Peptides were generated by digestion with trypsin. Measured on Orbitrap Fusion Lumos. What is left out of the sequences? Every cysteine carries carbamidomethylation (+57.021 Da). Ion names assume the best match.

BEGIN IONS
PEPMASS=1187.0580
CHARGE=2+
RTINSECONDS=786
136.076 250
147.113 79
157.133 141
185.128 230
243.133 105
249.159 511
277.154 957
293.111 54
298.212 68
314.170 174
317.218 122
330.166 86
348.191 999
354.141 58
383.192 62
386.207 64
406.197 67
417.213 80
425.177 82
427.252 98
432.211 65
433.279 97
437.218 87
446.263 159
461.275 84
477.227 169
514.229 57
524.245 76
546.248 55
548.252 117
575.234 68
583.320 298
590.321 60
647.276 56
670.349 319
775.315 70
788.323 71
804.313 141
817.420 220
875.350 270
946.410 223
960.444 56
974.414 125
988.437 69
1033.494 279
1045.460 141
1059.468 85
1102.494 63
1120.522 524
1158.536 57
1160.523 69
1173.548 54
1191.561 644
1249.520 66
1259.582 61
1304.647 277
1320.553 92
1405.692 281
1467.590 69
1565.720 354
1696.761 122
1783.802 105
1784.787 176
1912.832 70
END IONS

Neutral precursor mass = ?
First m/z − 1.00728, then × 2: 2372.101 Da.

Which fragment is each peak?
136.076 immonium Y, 147.113 y1, 157.133 int(LA-CO), 185.128 int(LA), 243.133 int(LE), 249.159 a2, 277.154 b2, 298.212 int(LAL), 314.170 int(ALE), 317.218 y3, 330.166 int(LES), 348.191 b3, 354.141 int(SHE), 425.177 int(SHEA), 427.252 int(LALE), 433.279 a4, 446.263 y4, 461.275 b4, 583.320 y5, 590.321 b5, 670.349 y6, 817.420 y7, 1033.494 y9, 1120.522 y10, 1173.548 y11-H2O, 1191.561 y11, 1304.647 y12, 1405.692 y13, 1565.720 y14, 1696.761 y15, 1783.802 y16, 1912.832 y17

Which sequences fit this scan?
- YLALESMCTLASSEFSHEAVK, probability 99%

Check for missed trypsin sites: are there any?
Zero missed sites.

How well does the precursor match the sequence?
A theoretical m/z of 1187.0587 puts the error at -0.6 ppm.

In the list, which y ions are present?
y1, y3, y4, y5, y6, y7, y9, y10, y11, y12, y13, y14, y15, y16 and y17.

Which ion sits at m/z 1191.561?
That peak, m/z 1191.561, is y11: the last 11 residues (ASSEFSHEAVK), charge 1+.